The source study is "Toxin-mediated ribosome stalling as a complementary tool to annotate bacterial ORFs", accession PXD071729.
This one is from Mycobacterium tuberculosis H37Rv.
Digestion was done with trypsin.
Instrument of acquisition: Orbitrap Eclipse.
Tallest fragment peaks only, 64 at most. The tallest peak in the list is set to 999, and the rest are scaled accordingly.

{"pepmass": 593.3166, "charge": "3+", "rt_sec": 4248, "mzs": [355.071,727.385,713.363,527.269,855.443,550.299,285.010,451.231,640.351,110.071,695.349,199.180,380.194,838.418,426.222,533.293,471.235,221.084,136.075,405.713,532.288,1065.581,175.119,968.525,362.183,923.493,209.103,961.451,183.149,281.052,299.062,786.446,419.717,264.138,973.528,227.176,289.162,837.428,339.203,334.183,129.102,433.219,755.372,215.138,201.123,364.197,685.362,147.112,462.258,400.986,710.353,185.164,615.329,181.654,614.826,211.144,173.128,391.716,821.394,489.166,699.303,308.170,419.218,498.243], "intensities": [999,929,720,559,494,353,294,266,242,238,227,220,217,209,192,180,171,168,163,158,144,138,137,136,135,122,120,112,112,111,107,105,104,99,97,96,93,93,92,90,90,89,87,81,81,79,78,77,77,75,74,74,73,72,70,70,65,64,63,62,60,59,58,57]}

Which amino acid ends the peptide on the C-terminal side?
The residue is arginine (R).

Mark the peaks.
175.119: y1+ | 289.162: y2+ | 426.222: y3+ | 527.269: y4+ | 264.138: y4++ | 640.351: y5+ | 727.385: y6+ | 364.197: y6++ | 855.443: y7+ | 968.525: y8+ | 1065.581: y9+ | 533.293: y9++ | 614.826: y10++ | 380.194: b3+ | 451.231: b4+ | 550.299: b5+ | 713.363: b6+ | 405.713: b7++ | 923.493: b8+ | 462.258: b8++ | 710.353: y6-NH3+ | 837.428: y7-H2O+ | 838.418: y7-NH3+ | 419.218: y7-H2O++ | 419.717: y7-NH3++ | 362.183: b3-H2O+ | 433.219: b4-H2O+ | 532.288: b5-H2O+ | 695.349: b6-H2O+ | 215.138: a2+ | 173.128: int(SI-CO) | 183.149: int(PL-CO) | 201.123: int(SI) | 209.103: int(HA) | 211.144: int(PL) | 308.170: int(HAV) | 339.203: int(PLQ) | 471.235: int(HAVY) | 110.071: imm H | 136.075: imm Y | 615.329: y10++ M+1

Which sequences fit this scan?
ELHAVYPLQSITHNR (confidence 99%)

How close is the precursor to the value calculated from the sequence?
A theoretical m/z of 593.3163 puts the error at +0.5 ppm.

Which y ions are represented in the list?
y1, y2, y3, y4, y5, y6, y7, y8, y9 and y10.